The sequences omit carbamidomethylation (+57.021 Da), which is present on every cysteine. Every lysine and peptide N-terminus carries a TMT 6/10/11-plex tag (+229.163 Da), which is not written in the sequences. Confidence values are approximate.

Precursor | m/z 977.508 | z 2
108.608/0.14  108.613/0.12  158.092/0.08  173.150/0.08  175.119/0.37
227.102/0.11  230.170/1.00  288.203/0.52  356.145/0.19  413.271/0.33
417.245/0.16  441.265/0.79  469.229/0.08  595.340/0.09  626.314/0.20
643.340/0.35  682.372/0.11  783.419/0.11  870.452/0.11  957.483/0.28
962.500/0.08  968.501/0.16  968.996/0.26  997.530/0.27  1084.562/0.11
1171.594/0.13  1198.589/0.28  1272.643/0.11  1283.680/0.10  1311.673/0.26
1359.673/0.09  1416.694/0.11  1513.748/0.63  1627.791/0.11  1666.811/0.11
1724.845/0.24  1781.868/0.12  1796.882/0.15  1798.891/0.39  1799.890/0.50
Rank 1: PNPGSTSSPGSIPEEIR, firm
Cleavages seen: 13 of 16
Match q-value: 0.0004
Protein: Src kinase-associated phosphoprotein 2 (Skap2, Q920G0)
Position in protein: 2-18
Organism: Rattus norvegicus
Neutral mass: 1953.001 Da
Annotated peaks:
y1 175.12
y2 288.20
y3 417.25
y5 643.34
y9 997.53
y10 1084.56
y11 1171.59
y12 1272.64
y13 1359.67
y14 1416.69
y15 1513.75
y16 1627.79
b2 441.27
b4 595.34
b5 682.37
b6 783.42
b7 870.45
b8 957.48
b11 1198.59
b12 1311.67
b15 1666.81
y1-NH3 158.09
y5-NH3 626.31
a2 413.27
a12 1283.68
precursor-H2O++ 968.50
precursor-NH3++ 969.00
PE internal 227.10
PEE internal 356.15
IPEE internal 469.23
whole tag 230.17

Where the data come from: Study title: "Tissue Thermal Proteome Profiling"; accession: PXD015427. This one is from Rattus norvegicus. The protease here was trypsin. Setup: Q Exactive, HCD.